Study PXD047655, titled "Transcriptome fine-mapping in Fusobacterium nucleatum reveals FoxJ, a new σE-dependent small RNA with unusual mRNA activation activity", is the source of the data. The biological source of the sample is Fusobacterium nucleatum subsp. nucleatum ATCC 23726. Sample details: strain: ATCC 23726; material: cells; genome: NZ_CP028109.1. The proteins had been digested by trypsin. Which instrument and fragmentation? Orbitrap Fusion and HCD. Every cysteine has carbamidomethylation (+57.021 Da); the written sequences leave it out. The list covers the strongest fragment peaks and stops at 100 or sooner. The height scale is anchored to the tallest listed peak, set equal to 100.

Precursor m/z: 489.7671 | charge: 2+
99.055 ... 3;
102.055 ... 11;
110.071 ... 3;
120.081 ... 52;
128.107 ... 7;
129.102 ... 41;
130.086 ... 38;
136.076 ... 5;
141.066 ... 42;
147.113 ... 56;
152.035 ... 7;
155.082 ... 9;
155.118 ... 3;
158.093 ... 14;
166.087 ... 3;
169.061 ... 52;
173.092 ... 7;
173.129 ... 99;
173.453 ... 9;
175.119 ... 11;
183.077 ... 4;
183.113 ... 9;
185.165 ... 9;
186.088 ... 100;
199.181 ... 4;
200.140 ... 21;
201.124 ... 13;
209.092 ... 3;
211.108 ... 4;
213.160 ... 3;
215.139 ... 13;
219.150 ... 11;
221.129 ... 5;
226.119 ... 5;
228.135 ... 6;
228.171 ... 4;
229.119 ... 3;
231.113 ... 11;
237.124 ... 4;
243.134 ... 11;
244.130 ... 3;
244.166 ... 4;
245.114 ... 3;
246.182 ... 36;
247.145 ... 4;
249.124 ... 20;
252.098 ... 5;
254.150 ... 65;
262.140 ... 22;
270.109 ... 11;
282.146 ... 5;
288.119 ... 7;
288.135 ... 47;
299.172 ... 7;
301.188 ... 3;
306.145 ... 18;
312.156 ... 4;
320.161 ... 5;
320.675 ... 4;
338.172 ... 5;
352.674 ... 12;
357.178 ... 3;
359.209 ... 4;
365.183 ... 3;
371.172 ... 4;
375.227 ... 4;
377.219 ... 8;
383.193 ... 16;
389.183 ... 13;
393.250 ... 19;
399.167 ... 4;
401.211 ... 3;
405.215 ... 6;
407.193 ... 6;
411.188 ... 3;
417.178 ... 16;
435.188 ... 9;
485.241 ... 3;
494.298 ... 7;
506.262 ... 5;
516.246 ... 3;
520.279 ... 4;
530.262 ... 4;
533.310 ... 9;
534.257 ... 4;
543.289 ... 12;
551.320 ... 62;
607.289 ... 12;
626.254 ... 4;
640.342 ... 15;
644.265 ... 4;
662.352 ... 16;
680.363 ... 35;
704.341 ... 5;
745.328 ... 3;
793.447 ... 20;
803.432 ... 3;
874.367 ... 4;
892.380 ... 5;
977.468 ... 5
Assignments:
y(1) +K	147.113
y(2) +V	246.182
y(3) +F	393.250
y(4) +T	494.298
y(5) +G	551.320
y(6) +E	680.363
y(7) +L	793.447
b(2) +AN	186.088
b(3) +L	299.172
b(5) +EG	485.241
y(1)-H2O	129.102
y(1)-NH3	130.086
y(2)-H2O	228.171
y(5)-H2O	533.310
y(6)-H2O	662.352
b(2)-NH3	169.061
b(3)-NH3	282.146
b(4)-NH3	411.188
a(2)	158.093
internal-EGT-H2O	270.109
internal-EGT	288.119
internal-GTF-H2O	288.135
internal-GTF	306.145
internal-NLE	357.178
internal-GTFV	405.215
internal-EGTF	435.188
imm E	102.055
imm F	120.081
Possible peptides:
1) ANLEGTFVK - 99%
Modifications: none | Chemical formula: C44H71N11O14 | Precursor mass error: +1.5 ppm | Intensity explained: 50% | Residues whose order the peaks leave open: A1-N2